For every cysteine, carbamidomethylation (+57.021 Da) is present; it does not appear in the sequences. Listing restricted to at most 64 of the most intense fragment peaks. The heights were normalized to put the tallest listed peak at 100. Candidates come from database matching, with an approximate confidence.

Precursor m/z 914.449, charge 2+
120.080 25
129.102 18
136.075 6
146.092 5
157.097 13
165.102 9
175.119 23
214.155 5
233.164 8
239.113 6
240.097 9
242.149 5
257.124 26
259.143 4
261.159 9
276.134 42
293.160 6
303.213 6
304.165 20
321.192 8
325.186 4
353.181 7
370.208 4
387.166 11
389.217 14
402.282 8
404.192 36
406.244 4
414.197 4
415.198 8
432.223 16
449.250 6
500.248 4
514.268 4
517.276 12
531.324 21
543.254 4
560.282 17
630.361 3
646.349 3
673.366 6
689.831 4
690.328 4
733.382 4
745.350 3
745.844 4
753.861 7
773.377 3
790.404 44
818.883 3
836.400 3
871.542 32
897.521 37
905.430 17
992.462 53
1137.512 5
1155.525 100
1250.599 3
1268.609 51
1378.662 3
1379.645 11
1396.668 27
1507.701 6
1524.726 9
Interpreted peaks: immonium F = 120.080 | a1 = 129.102 | immonium Y = 136.075 | b1 = 157.097 | y1 = 175.119 | int(QI-CO) = 214.155 | int(QI) = 242.149 | int(QQ) = 257.124 | int(FQ) = 276.134 | y2 = 303.213 | b2 = 304.165 | int(QQI) = 370.208 | y3 = 402.282 | int(FQQ) = 404.192 | b3-NH3 = 415.198 | b3 = 432.223 | int(FQQI) = 517.276 | y4 = 531.324 | b4-NH3 = 543.254 | b4 = 560.282 | y5 = 646.349 | b5 = 673.366 | y12-H2O++ = 689.831 | y12-NH3++ = 690.328 | y6 = 733.382 | y13-H2O++ = 753.861 | y7-NH3 = 773.377 | y7 = 790.404 | b14-NH3++ = 818.883 | y14++ = 836.400 | y8 = 905.430 | y9 = 992.462 | y10-H2O = 1137.512 | y10 = 1155.525 | y11-H2O = 1250.599 | y11 = 1268.609 | y12-H2O = 1378.662 | y12-NH3 = 1379.645 | y12 = 1396.668 | y13-NH3 = 1507.701 | y13 = 1524.726
Best hit: [Carbamyl]-LFQQIYSDGSDEVKR 0.99
PTMs: carbamylation on the N-terminus | Theoretical neutral mass: 1826.8799 Da | Bond coverage: 14 of 14 | From protein: Protein SGT1 homolog (SUGT1, Q9Y2Z0) | Residues: 312-326 | Measured neutral mass: 1826.883 Da | Order taken from the database: none

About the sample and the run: Sample organism: Homo sapiens. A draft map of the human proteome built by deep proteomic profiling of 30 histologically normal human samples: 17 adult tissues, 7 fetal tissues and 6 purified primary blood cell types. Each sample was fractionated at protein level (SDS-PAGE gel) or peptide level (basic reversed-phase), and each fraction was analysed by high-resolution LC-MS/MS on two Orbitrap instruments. Digestion enzyme: trypsin. Acquired with HCD fragmentation.